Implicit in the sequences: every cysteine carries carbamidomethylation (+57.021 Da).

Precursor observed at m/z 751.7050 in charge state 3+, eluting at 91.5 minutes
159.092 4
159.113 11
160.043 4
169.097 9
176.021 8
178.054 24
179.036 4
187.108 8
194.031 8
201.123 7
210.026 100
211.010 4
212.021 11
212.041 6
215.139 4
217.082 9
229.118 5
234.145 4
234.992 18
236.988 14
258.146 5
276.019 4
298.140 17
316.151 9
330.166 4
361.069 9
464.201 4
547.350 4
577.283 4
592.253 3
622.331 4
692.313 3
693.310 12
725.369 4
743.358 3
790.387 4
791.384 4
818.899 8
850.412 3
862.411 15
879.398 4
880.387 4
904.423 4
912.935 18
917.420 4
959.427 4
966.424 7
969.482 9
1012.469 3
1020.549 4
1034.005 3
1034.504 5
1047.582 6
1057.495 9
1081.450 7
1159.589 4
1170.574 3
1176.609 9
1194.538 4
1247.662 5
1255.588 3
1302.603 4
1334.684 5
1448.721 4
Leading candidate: VSELTSGMNSAEEENKSLSLK
Match confidence: 99%
Elemental formula: C92H157N25O38S
Calculated mass: 2252.0842 Da
Precursor error: +4.0 ppm
Cleavages seen: 12 of 20
Precursor neutral mass: 2252.093 Da
Stretches of unproven order: V1-S2, E13-K16, S17-K21
Ion assignments:
a2 159.113
b2-H2O 169.097
b2 187.108
b3-H2O 298.140
b3 316.151
SEL internal 330.166
y5 547.350
y14^2+ 790.387
y15^2+ 818.899
y16^2+ 862.411
y17-NH3^2+ 904.423
y17^2+ 912.935
y18^2+ 969.482
y19^2+ 1034.005
y19^2+ 13C 1034.504
y9 1047.582
y10-NH3 1159.589
y10 1176.609
y11 1247.662
y12 1334.684
y13 1448.721

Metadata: The biological source of the sample is Arabidopsis thaliana. Proteins were cut into peptides with trypsin. What were the spectra measured on? Q Exactive.